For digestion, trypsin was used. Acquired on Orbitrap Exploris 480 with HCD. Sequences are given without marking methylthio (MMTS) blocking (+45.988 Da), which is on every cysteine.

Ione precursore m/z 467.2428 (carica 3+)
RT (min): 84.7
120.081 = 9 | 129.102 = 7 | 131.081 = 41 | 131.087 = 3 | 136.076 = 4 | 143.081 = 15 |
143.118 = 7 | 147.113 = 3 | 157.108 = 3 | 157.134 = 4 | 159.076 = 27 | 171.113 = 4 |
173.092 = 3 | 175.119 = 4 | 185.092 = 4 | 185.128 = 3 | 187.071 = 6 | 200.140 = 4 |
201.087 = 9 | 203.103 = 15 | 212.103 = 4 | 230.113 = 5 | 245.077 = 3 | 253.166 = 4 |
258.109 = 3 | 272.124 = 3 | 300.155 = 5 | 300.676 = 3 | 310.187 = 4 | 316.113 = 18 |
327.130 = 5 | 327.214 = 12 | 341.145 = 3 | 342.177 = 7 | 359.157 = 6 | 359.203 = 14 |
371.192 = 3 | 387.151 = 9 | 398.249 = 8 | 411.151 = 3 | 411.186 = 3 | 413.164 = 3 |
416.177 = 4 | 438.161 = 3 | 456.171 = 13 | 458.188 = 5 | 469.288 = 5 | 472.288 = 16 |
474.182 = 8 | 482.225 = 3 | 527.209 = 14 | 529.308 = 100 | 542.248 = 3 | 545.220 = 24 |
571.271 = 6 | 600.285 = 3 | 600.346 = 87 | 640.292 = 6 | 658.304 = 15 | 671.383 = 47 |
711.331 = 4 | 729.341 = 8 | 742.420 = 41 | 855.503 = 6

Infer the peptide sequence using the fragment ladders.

Precursor m/z 467.2428, charge 3+, neutral mass 1398.707 Da.

Stepping through the y ions from the C-terminus, beginning from water plus a proton (19.018):
y2 203.103: +184.085 = a gap that fits P + S (order open)
y3 359.203: +156.100 = R
y4 472.288: +113.085 = L/I
y5 529.308: +57.020 = G
y6 600.346: +71.038 = A
y7 671.383: +71.037 = A
y8 742.420: +71.037 = A
y9 855.503: +113.083 = L/I
The whole peptide (MH+) lies 544.21 above the last y ion, matching an open gap

b series (read from the N-terminus; start 1.007, a proton):
b2 159.076: +158.069 = a gap that fits A + S, or G + T (order open)
b3 230.113: +71.037 = A
b4 359.157: +129.044 = E
b5 474.182: +115.025 = D
b6 545.220: +71.038 = A
b7 658.304: +113.084 = L/I
b8 729.341: +71.037 = A

That gives [158.069 Da]AEDALAAAGLR[184.085 Da]; these steps do not settle the rest. L = Leu or Ile.

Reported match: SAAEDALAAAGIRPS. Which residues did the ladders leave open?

SA weighs 158.069, for the gap of 158.069.
PS weighs 184.085, for the gap of 184.085.
The peptide's calculated mass is 1398.710 Da.

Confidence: 99%
Ion assignments:
m/z 203.103: y(2)
m/z 359.203: y(3)
m/z 472.288: y(4)
m/z 529.308: y(5)
m/z 600.346: y(6)
m/z 300.676: y(6) 2+
m/z 671.383: y(7)
m/z 742.420: y(8)
m/z 855.503: y(9)
m/z 159.076: b(2)
m/z 230.113: b(3)
m/z 359.157: b(4)
m/z 474.182: b(5)
m/z 545.220: b(6)
m/z 658.304: b(7)
m/z 729.341: b(8)
m/z 185.092: y(2)-H2O
m/z 342.177: y(3)-NH3
m/z 212.103: b(3)-H2O
m/z 341.145: b(4)-H2O
m/z 456.171: b(5)-H2O
m/z 527.209: b(6)-H2O
m/z 640.292: b(7)-H2O
m/z 711.331: b(8)-H2O
m/z 131.081: a(2)
m/z 143.081: AA internal
m/z 143.118: GI-CO internal
m/z 157.134: AL-CO internal
m/z 171.113: GI internal
m/z 173.092: AE-CO internal
m/z 185.128: AL internal
m/z 187.071: DA internal
m/z 201.087: AE internal
m/z 245.077: ED internal
m/z 272.124: AAE internal
m/z 300.155: DAL internal
m/z 316.113: AED internal
m/z 327.214: GIR internal
m/z 371.192: DALA internal
m/z 387.151: AAED internal
m/z 398.249: AGIR internal